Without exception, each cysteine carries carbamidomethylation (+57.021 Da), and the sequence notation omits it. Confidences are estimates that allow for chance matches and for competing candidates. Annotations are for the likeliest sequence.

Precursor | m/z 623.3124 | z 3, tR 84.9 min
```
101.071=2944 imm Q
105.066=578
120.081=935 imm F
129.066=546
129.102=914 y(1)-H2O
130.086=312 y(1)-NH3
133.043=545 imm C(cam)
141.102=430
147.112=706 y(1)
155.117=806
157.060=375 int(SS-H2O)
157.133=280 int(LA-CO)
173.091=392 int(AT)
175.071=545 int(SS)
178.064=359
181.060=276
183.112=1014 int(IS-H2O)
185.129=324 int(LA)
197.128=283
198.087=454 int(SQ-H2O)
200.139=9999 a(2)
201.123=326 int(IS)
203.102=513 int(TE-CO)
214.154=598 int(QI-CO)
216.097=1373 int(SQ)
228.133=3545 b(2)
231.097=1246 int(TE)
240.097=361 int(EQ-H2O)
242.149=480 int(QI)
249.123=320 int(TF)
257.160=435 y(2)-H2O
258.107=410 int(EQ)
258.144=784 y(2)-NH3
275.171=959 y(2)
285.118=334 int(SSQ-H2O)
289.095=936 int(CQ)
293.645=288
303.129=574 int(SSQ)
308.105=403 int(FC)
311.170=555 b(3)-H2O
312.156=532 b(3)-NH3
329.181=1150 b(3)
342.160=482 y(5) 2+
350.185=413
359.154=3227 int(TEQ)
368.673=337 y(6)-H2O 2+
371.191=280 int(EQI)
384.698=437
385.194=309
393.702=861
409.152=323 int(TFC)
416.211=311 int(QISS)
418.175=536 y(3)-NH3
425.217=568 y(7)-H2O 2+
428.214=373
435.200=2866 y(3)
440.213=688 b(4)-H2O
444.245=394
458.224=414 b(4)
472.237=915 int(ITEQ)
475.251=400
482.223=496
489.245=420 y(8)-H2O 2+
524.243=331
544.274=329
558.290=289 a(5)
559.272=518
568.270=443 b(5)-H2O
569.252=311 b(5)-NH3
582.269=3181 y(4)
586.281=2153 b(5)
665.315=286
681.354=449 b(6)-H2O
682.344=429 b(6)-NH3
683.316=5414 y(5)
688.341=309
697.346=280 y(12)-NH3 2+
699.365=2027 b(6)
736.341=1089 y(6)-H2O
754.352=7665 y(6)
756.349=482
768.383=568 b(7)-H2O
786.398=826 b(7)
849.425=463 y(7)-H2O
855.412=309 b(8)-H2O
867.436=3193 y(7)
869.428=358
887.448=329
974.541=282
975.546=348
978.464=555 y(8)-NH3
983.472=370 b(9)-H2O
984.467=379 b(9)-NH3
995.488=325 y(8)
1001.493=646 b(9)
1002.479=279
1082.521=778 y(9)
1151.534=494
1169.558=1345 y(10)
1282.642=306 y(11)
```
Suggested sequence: NITEQISSQLATFCQK
Match probability: 99%
Modified residues: only the fixed ones
Error: +0.4 ppm
Matched intensity: 87%
Stretches of unproven order: N1-I2

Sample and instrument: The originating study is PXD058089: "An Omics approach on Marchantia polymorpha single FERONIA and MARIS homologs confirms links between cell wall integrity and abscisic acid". The sample comes from Marchantia polymorpha. Experimental condition: run type: fraction series; material: thallus with rhizoids; pooled conditions: Tak-1, Tak-2, Mpfer-1, Mpmri-1; extract: strong cation exchange fractionation; fraction: SCX fraction 7. Peptides were produced with trypsin as the protease. For these measurements the instrument was Q Exactive Plus and fragmentation was done by HCD.